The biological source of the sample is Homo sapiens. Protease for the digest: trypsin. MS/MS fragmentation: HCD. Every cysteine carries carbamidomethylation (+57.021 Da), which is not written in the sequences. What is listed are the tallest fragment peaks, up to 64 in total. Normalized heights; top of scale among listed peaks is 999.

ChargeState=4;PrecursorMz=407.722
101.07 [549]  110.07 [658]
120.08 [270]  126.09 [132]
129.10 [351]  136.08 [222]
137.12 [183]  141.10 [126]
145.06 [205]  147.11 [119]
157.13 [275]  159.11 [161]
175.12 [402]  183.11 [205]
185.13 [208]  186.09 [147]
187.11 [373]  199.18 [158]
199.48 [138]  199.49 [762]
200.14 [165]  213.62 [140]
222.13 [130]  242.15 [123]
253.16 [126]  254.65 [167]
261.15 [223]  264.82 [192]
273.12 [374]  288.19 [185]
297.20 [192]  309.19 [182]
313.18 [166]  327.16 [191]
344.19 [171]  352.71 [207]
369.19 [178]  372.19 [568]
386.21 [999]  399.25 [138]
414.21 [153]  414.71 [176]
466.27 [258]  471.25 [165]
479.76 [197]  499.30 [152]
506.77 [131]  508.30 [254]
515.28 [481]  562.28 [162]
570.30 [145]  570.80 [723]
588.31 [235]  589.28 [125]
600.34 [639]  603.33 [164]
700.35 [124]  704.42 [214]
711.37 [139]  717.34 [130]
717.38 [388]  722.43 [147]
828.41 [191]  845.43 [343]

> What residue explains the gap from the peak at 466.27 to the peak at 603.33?
Measured gap 137.06 versus residue mass 137.06: a match to histidine (H).

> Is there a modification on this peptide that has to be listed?
No, none to report.

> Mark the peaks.
147.11 y1, 466.27 y3, 603.33 y4, 717.38 y5, 845.43 y6, 479.76 y7++, 515.28 y8++, 187.11 b2, 372.19 b4, 471.25 b5, 129.10 y1-H2O, 700.35 y5-NH3, 828.41 y6-NH3, 414.71 y6-NH3++, 506.77 y8-NH3++, 570.80 y9-NH3++, 159.11 a2, 344.19 a4, 273.12 int(SGQ), 313.18 int(QAL), 101.07 immonium Q, 110.07 immonium H, 136.08 immonium Y

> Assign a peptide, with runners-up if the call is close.
VSGQVQALQNHYRK
Match confidence: almost certain, 99%

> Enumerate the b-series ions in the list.
b2, b4 and b5.

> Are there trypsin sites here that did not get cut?
1 left uncut: after R13.

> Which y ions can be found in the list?
y1, y3, y4, y5, y6, y7 and y8.

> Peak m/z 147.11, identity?
At m/z 147.11: y1, corresponding to the last residue (K), charge 1+.